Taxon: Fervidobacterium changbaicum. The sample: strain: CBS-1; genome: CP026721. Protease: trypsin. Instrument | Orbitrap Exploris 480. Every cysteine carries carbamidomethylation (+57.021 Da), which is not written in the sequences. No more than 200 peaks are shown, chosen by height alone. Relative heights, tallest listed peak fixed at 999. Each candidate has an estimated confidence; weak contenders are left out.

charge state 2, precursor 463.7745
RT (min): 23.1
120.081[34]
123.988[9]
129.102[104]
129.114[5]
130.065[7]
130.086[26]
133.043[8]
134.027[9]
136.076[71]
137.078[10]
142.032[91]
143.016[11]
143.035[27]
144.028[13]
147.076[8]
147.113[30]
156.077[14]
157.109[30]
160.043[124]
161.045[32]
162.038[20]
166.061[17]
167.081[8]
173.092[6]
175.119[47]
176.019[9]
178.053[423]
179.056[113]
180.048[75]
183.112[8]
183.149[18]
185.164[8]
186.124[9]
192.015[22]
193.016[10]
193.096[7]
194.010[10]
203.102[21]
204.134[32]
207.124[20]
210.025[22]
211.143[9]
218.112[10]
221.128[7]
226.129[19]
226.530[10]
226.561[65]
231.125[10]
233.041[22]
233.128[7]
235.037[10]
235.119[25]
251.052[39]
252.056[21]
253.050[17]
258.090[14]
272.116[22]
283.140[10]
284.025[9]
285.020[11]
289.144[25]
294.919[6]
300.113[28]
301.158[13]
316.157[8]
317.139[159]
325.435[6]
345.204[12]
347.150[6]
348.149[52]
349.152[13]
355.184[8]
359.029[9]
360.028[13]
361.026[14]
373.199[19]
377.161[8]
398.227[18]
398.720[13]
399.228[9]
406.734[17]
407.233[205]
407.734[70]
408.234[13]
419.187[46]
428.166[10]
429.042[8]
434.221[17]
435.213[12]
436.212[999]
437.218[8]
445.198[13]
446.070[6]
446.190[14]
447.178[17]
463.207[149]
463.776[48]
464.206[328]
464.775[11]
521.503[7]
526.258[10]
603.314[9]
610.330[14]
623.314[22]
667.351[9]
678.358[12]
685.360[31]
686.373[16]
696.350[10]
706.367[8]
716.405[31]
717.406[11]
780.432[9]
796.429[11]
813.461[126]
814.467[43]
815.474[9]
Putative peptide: IPLRNEGK
Match confidence: low
Alternatives: n/a
Labelled peaks: y1 at 147.113, y2 at 204.134, y6 at 716.405, y7 at 813.461, y7²⁺ at 407.233, b2 at 211.143, b7 at 780.432, y1-H2O at 129.102, y1-NH3 at 130.086, y2-H2O at 186.124, y7-NH3 at 796.429, y7-H2O²⁺ at 398.227, y7-NH3²⁺ at 398.720, a2 at 183.149, precursor²⁺ at 463.776, immonium R at 129.114, y7²⁺ iso1 at 407.734, y7²⁺ iso2 at 408.234, y6 iso1 at 717.406, y7 iso1 at 814.467, y7 iso2 at 815.474